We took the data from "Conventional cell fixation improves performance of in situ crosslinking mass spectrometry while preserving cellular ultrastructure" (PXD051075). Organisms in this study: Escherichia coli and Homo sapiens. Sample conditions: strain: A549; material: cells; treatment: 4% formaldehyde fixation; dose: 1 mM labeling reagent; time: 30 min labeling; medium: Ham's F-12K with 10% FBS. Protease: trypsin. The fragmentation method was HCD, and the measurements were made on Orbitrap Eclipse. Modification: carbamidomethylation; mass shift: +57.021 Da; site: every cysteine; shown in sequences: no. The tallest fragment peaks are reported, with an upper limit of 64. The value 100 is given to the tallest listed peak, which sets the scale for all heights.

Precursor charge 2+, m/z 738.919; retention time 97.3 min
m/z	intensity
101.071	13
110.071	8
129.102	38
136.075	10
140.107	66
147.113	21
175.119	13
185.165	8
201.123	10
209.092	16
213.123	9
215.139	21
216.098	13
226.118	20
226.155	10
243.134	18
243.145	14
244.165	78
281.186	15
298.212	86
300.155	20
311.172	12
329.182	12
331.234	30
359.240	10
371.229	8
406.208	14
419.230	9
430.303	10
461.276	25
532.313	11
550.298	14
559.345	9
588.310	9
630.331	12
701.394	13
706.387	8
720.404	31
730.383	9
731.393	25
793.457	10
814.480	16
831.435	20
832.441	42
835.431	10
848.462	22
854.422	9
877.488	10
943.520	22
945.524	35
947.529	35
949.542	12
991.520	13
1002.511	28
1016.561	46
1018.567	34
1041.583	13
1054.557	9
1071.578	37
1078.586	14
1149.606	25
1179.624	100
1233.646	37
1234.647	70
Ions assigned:
147.113: y1
331.234: y2
430.303: y3
559.345: y4
731.393: y6
832.441: y7
945.524: y8
1016.561: y9
1179.624: y10
298.212: b2
461.276: b3
532.313: b4
129.102: y1-H2O
281.186: b2-NH3
419.230: K(+56.03)YA internal
136.075: immonium Y
Candidate: LK(+56.03)YALTGDEVK(+56.03)K, strong
PTMs: propionylation on K2 and propionylation on K11 | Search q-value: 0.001 | Precursor neutral mass: 1475.823 Da | Order not shown by the fragments: L1-K2, G7-D8